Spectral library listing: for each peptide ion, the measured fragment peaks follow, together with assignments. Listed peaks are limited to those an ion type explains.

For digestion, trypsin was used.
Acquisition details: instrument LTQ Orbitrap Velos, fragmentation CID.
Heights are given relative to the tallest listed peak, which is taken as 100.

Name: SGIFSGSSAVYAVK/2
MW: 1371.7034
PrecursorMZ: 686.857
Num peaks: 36
246.181 6 y2
258.144 19 b3
317.217 17 y3
377.217 11 a4
405.212 27 b4
464.249 11 a5
474.234 19 b5-18
480.280 58 y4
492.244 42 b5
531.256 9 b6-18
549.279 22 y11-18^2+
558.289 47 y11^2+
579.349 21 y5
605.828 8 y12-18^2+
614.830 15 y12^2+
618.285 10 b7-18
636.297 14 b7
650.385 26 y6
723.330 8 b8
737.416 32 y7
776.355 5 b9-18
794.367 7 b9
824.448 31 y8
863.456 5 y9-18
875.417 9 b10-18
881.470 100 y9
893.433 31 b10
950.490 10 y10-18
968.502 96 y10
1038.489 5 b11-18
1056.496 14 b11
1097.561 9 y11-18
1115.571 64 y11
1127.535 10 b12
1208.594 7 b13-18
1226.603 32 b13
How sure: very high

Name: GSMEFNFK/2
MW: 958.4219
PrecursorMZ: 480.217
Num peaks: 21
147.112 2 y1
258.090 16 b3-18
261.090 5 int ME
294.181 10 y2
377.148 4 a4
387.133 6 b4-18
399.185 4 y6-18^2+
405.143 23 b4
408.190 100 y6^2+
451.706 3 y7^2+
471.212 52 precursor-18^2+
534.203 2 b5-18
552.212 7 b5
555.292 47 y4
649.232 2 b6-17
666.254 3 b6
684.334 49 y5
795.315 2 b7-18
796.297 3 b7-17
813.324 3 b7
815.374 24 y6
How sure: very high

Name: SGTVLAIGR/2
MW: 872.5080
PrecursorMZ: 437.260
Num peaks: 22
173.127 2 int TV-28
175.118 4 y1
183.112 4 int TV-18
201.122 3 int TV
228.097 4 b3-18
232.139 30 y2
246.107 5 b3
317.180 2 a4
327.165 31 b4-18
345.175 16 b4
345.223 26 y3
356.228 100 y7-18^2+
365.234 6 y7^2+
416.260 51 y4
428.254 35 precursor-18^2+
440.248 9 b5-18
458.259 24 b5
511.285 7 b6-18
529.344 61 y5
624.370 8 b7-18
628.412 14 y6
642.379 14 b7
How sure: very high

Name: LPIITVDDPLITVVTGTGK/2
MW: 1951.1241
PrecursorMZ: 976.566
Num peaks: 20
324.227 16 b3
409.315 11 a4
429.233 13 int ITVD
437.311 13 b4
463.252 16 y5
562.318 21 y6
619.418 23 b6-18
637.427 16 b6
752.455 33 b7
762.434 37 y8
867.482 70 b8
875.518 10 y9
920.024 10 y18^2+
1085.656 98 y11
1190.699 15 b11
1200.681 45 y12
1315.710 100 y13
1414.775 43 y14
1515.822 75 y15
1628.908 22 y16
How sure: very high

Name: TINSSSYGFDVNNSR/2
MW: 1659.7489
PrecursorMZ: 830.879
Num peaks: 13
490.233 61 y4
704.330 82 y6
714.805 20 y13-18^2+
715.305 21 y13-17^2+
723.814 77 y13^2+
735.330 23 b7-18
851.395 26 y7
908.420 100 y8
957.428 18 b9
1071.482 46 y9
1158.515 44 y10
1171.524 21 b11
1245.536 19 y11
How sure: very high